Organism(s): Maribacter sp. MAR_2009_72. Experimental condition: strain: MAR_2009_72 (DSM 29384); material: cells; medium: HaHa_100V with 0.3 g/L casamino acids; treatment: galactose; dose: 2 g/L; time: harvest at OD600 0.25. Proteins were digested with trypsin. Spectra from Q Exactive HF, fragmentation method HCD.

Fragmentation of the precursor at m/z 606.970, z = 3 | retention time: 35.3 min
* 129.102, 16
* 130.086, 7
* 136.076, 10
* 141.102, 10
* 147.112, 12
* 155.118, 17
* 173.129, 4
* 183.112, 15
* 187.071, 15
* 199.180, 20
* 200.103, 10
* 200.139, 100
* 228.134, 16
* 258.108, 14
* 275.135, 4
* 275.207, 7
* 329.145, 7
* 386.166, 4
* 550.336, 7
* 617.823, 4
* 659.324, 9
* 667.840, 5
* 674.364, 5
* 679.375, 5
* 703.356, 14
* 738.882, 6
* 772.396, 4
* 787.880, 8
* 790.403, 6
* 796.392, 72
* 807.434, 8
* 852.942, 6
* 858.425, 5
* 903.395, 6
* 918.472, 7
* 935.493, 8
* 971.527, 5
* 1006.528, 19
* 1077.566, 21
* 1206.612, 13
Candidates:
1. NIGEAQQ(+0.98)AAQQEFQKK [90%]
2. NIGEAQ(+0.98)QAAQQEFQKK [10%]
Modifications: deamidation on Q7
Explained intensity: 77%
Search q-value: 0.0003
Source protein: Outer membrane protein (SAMN05192545_2729, A0ABY0URP3)
Position in protein: 99-114
Precursor neutral mass: 1817.888 Da
Order not shown by the fragments: N1-I2, G3-E4, F13-Q14
Peak annotations (first sequence):
* 129.102, 16 = y1-H2O
* 130.086, 7 = y1-NH3
* 136.076, 10 = n/a
* 141.102, 10 = n/a
* 147.112, 12 = y1
* 155.118, 17 = n/a
* 173.129, 4 = n/a
* 183.112, 15 = n/a
* 187.071, 15 = internal GE
* 199.180, 20 = n/a
* 200.103, 10 = internal AQ
* 200.139, 100 = a2
* 228.134, 16 = b2
* 258.108, 14 = internal QQ(+0.98)
* 275.135, 4 = n/a
* 275.207, 7 = y2
* 329.145, 7 = internal EAQ
* 386.166, 4 = internal QQE
* 550.336, 7 = y4
* 617.823, 4 = n/a
* 659.324, 9 = y11-NH3^2
* 667.840, 5 = y11^2
* 674.364, 5 = n/a
* 679.375, 5 = y5
* 703.356, 14 = y12^2
* 738.882, 6 = n/a
* 772.396, 4 = n/a
* 787.880, 8 = y14-NH3^2
* 790.403, 6 = y6-NH3
* 796.392, 72 = y14^2
* 807.434, 8 = y6
* 852.942, 6 = n/a
* 858.425, 5 = n/a
* 903.395, 6 = n/a
* 918.472, 7 = y7-NH3
* 935.493, 8 = y7
* 971.527, 5 = n/a
* 1006.528, 19 = y8
* 1077.566, 21 = y9
* 1206.612, 13 = y10